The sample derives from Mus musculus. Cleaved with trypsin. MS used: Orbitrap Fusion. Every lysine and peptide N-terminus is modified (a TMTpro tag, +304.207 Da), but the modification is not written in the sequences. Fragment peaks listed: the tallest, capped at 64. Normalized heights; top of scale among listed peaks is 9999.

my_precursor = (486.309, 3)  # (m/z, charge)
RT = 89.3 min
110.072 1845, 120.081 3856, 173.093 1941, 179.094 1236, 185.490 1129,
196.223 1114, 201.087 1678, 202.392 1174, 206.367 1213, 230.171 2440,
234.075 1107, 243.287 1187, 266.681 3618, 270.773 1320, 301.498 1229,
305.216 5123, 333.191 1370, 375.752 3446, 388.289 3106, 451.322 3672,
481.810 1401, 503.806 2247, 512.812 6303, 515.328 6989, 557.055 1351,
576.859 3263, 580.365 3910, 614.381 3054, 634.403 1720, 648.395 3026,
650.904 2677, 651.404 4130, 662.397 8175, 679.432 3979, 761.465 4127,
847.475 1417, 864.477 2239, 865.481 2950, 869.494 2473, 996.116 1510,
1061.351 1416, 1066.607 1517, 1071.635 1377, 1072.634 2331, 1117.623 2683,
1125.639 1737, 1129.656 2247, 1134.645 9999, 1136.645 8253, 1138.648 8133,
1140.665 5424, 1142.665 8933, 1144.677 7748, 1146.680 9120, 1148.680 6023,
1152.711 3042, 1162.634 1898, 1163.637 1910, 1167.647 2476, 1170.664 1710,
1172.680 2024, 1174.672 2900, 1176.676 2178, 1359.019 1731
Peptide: ARFVVEK [95%]
Modified residues: only the fixed ones; Elemental formula: C55[13C]14H115N13[15N]4O16; Calculated mass: 1455.9059 Da; Backbone bonds with an ion: 3 of 6; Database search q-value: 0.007
Explained peaks: b3-NH3 = 662.397; b2-NH3 = 515.328; whole tag = 305.216; b4-NH3 = 761.465; y2 = 580.365; imm. F = 120.081; y1 = 451.322; b2²⁺ = 266.681; b6²⁺ = 503.806